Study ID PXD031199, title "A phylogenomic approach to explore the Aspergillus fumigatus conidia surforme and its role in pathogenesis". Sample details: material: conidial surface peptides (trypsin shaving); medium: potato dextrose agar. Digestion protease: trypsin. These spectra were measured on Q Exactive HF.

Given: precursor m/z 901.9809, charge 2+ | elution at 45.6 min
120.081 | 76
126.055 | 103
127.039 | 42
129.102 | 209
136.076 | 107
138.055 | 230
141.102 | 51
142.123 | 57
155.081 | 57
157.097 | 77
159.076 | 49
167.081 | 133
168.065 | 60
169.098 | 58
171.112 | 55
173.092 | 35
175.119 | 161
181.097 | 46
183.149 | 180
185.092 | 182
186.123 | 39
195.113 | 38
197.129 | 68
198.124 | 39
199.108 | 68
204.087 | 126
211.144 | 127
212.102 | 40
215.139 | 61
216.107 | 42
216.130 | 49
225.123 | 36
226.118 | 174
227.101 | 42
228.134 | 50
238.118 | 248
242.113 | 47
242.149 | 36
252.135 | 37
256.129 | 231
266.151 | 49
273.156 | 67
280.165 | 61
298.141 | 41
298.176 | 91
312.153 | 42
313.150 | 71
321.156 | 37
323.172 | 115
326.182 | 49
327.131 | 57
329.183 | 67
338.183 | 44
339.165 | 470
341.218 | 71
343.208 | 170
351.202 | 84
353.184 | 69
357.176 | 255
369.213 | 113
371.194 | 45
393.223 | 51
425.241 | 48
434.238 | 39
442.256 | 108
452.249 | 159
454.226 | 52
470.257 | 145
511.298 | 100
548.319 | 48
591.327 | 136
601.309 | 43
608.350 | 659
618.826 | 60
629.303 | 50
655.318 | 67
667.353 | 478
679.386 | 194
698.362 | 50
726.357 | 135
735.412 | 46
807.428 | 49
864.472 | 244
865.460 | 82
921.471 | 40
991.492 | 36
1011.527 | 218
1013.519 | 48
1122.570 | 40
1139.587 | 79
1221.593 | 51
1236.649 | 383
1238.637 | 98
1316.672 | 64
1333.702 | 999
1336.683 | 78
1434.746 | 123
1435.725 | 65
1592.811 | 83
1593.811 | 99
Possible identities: {"IPSATPPQFGQAPPAPAR": "near certain, 99%"}
Elemental formula: C82H127N23O23
Monoisotopic mass: 1801.9475 Da
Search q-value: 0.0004
Order taken from the database: I1-P2, G10-Q11, P14-A15, P16-A17
Fragment matches:
| m/z | ion |
|---|---|
| 175.119 | y1+ |
| 343.208 | y3+ |
| 511.298 | y5+ |
| 608.350 | y6+ |
| 679.386 | y7+ |
| 864.472 | y9+ |
| 1011.527 | y10+ |
| 1139.587 | y11+ |
| 1236.649 | y12+ |
| 618.826 | y12++ |
| 1333.702 | y13+ |
| 667.353 | y13++ |
| 1434.746 | y14+ |
| 1592.811 | y16+ |
| 211.144 | b2+ |
| 298.176 | b3+ |
| 369.213 | b4+ |
| 470.257 | b5+ |
| 326.182 | y3-NH3+ |
| 591.327 | y6-NH3+ |
| 1122.570 | y11-NH3+ |
| 1316.672 | y13-NH3+ |
| 280.165 | b3-H2O+ |
| 351.202 | b4-H2O+ |
| 452.249 | b5-H2O+ |
| 921.471 | b9-H2O+ |
| 183.149 | a2+ |
| 341.218 | a4+ |
| 141.102 | AP-CO internal |
| 155.081 | AT-H2O internal |
| 157.097 | PS-CO internal |
| 159.076 | SA internal |
| 167.081 | PS-H2O internal |
| 169.098 | AP internal |
| 171.112 | TP-CO internal |
| 173.092 | AT internal |
| 181.097 | TP-H2O internal |
| 185.092 | PS internal |
| 195.113 | PP internal |
| 198.124 | PQ-CO internal |
| 199.108 | TP internal |
| 226.118 | PQ internal |
| 238.118 | PSA-H2O internal |
| 256.129 | PSA internal |
| 266.151 | APP internal |
| 323.172 | PPQ internal |
| 357.176 | PSAT internal |
| 434.238 | PPAPA internal |
| 454.226 | PSATP internal |
| 629.303 | PQFGQA internal |
| 655.318 | PPQFGQ internal |
| 120.081 | imm. F |
| 1593.811 | y16+ 13C |